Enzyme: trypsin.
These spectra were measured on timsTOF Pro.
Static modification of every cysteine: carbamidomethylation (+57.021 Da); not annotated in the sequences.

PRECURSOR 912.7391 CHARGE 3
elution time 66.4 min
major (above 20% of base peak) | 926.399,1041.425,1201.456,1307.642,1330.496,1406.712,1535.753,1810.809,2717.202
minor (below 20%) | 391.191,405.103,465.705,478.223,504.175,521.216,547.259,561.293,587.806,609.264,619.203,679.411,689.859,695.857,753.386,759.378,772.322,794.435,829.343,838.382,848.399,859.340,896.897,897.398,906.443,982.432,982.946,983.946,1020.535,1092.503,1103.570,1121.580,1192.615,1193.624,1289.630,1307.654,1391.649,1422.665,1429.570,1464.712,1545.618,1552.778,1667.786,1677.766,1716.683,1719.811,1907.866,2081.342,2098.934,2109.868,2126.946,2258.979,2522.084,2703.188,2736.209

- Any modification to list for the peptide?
  No, none.

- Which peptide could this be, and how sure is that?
  LTLTLHDPETADVECDPGYMSTDR
Certainty: 0.99
Also possible: none in contention

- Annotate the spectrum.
  y3 = 391.191; y4 = 478.223; y5 = 609.264; y6 = 772.322; y7 = 829.343; y8 = 926.399; y9 = 1041.425; y9^2 = 521.216; y10 = 1201.456; y11 = 1330.496; y12 = 1429.570; y15 = 1716.683; y22 = 2522.084; b6 = 679.411; b7 = 794.435; b9 = 1020.535; b10 = 1121.580; b10^2 = 561.293; b11 = 1192.615; b12 = 1307.642; b13 = 1406.712; b14 = 1535.753; b15^2 = 848.399; b16 = 1810.809; b17 = 1907.866; b18^2 = 982.946; b20 = 2258.979; b10-18 = 1103.570; b11-18^2 = 587.806; b12-18 = 1289.630; b14-18^2 = 759.378; b15-18 = 1677.766; b16-18^2 = 896.897; prec = 2736.209; ECD internal = 405.103; DVEC internal = 504.175; b16-18^2 13C = 897.398; b11 13C = 1193.624

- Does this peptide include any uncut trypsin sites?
  There are none.

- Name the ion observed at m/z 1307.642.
  The peak at m/z 1307.642 belongs to b12, i.e. the first 12 residues (LTLTLHDPETAD), charge 1+.